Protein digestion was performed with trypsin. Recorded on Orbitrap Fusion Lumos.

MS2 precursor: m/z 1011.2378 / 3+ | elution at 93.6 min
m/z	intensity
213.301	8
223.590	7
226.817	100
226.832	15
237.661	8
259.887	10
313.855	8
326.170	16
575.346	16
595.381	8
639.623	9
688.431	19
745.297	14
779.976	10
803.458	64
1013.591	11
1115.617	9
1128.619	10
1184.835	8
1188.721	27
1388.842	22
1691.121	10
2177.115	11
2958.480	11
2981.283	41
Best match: (+304.21)-GNVIDPLDMVDGISLPELLEK(+304.21)R, 90%
Calculated mass: 3030.6921 Da; Precursor mass error: -0.2 ppm; Share of listed intensity explained: 41%; Backbone bonds with an ion: 8 of 21; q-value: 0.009; Precursor neutral mass: 3030.692 Da; Order taken from the database: G1-V3, P6-L7, M9-D11, G12-I13, S14-L15, P16-R22
Fragment assignments: 326.170 int. IDP; 575.346 b3; 688.431 b4; 779.976 y11(2+); 803.458 b5; 1013.591 b7; 1128.619 b8; 1188.721 y7; 1388.842 y9